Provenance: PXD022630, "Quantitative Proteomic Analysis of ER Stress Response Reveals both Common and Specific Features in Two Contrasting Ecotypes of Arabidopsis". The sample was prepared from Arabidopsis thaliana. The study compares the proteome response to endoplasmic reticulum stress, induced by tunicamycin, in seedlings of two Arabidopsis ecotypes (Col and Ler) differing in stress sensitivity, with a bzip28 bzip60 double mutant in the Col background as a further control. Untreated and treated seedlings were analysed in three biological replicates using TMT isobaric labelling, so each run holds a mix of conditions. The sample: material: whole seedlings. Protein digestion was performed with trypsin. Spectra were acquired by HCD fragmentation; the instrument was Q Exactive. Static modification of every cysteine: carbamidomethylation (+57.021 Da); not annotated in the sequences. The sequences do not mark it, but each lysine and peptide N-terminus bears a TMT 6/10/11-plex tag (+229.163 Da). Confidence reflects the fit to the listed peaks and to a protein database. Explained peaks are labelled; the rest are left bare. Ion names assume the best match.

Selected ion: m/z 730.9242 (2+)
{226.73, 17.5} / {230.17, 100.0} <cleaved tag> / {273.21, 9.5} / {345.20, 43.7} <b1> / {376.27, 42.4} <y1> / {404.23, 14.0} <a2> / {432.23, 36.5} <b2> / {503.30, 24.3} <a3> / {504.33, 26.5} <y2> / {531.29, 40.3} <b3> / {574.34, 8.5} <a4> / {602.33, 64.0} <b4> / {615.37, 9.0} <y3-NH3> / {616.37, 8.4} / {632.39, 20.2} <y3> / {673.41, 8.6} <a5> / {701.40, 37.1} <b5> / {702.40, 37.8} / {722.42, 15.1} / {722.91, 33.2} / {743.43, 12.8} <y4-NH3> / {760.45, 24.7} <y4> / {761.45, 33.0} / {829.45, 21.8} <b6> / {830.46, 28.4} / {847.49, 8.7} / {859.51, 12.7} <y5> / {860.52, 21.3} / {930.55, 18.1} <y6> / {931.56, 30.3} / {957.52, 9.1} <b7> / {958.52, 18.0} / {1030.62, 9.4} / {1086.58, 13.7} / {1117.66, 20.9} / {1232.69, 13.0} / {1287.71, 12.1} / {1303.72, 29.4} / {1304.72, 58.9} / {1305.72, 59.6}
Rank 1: DSVAVQQQK (confidence 0.99)
Explained intensity: 55%
Bonds covered: 8 of 8
Neutral mass: 1459.834 Da
Order taken from the database: none